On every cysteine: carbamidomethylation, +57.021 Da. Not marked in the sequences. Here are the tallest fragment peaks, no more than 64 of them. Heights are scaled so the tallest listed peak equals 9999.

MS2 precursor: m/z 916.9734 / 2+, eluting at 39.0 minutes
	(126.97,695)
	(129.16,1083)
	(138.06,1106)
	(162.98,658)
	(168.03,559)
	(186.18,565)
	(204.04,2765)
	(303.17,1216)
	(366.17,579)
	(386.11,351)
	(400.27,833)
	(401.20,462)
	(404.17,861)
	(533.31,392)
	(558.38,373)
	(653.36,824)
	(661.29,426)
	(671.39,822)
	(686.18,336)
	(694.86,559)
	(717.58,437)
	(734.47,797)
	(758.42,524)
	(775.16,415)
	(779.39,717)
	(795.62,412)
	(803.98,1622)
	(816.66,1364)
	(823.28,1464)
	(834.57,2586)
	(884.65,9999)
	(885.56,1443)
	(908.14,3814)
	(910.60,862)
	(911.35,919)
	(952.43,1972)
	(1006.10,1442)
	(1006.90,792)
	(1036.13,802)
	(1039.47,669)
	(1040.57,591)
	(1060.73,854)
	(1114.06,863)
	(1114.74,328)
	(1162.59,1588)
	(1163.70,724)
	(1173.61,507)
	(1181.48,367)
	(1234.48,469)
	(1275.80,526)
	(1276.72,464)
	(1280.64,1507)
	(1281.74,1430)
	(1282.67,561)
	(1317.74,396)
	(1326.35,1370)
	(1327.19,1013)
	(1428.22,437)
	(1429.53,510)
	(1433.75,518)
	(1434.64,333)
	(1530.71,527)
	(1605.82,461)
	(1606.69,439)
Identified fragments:
| m/z | ion |
|---|---|
| 303.17 | y2 |
| 404.17 | y3 |
| 533.31 | y4 |
| 661.29 | y5 |
| 1162.59 | y10 |
| 1275.80 | y11 |
| 1433.75 | y13 |
| 717.58 | y13(2+) |
| 775.16 | y14(2+) |
| 1605.82 | y15 |
| 400.27 | b4 |
| 558.38 | b6 |
| 671.39 | b7 |
| 758.42 | b8 |
| 834.57 | b16(2+) |
| 386.11 | y3-H2O |
| 653.36 | b7-H2O |
| 908.14 | parent-H2O(2+) |
| 1163.70 | y10 iso1 |
| 1276.72 | y11 iso1 |
| 1434.64 | y13 iso1 |
| 1606.69 | y15 iso1 |
Candidate sequences:
* VKGDGTISAITEKETHF | 99%
Modified residues: none
Elemental formula: C80H129N21O28
Precursor mass error: +0.4 ppm
Matched intensity: 29%
Precursor neutral mass: 1831.932 Da

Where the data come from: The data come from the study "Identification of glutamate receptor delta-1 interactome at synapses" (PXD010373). Sampled organism(s): Mus musculus. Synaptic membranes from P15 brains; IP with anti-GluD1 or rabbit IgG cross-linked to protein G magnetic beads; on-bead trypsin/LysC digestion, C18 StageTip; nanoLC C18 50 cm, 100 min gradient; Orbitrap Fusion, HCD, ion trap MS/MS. Experimental condition: strain: Swiss; material: brain synaptic membrane fraction; time: postnatal day 15; extract: immunoprecipitation, on-bead tryptic digest. Digestion: trypsin. Spectra were recorded on Orbitrap Fusion Lumos using HCD fragmentation. Fragment masses are of low resolution, good to about 0.5 m/z.